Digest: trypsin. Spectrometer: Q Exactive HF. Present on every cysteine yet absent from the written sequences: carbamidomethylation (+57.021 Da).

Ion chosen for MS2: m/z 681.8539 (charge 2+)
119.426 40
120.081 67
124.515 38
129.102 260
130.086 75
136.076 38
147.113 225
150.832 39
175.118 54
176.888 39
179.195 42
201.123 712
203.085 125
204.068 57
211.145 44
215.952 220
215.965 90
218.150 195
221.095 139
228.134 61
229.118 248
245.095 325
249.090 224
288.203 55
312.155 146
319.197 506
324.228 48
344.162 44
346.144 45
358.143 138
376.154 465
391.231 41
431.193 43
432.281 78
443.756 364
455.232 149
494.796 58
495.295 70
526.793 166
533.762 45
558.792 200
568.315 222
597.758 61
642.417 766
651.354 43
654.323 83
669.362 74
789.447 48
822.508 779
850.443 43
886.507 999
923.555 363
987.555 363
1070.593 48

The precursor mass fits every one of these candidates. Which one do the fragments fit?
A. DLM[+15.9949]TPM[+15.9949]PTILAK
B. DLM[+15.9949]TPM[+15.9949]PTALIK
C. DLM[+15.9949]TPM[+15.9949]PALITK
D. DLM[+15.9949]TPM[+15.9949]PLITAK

(D)
Matched b and y ions stand at 9 for A, 8 for B, 8 for C and 11 for D.

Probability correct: 0.99
Fragment matches: 129.102 -> y1-H2O, 130.086 -> y1-NH3, 147.113 -> y1, 201.123 -> a2, 211.145 -> int(PL), 218.150 -> y2, 221.095 -> int(M[+15.9949]T-CO), 229.118 -> b2, 245.095 -> int(PM[+15.9949]), 249.090 -> int(M[+15.9949]T), 312.155 -> b3-CH4SO, 319.197 -> y3, 324.228 -> int(PLI), 346.144 -> int(M[+15.9949]TP), 358.143 -> b3-H2O, 376.154 -> b3, 432.281 -> y4, 443.756 -> y8(2+), 455.232 -> int(PM[+15.9949]PL), 558.792 -> y10-H2O(2+), 568.315 -> int(PM[+15.9949]PLI), 642.417 -> y6, 669.362 -> int(PM[+15.9949]PLIT), 789.447 -> y7, 822.508 -> y8-CH4SO, 886.507 -> y8, 923.555 -> y9-CH4SO, 987.555 -> y9, 1070.593 -> y10-CH4SO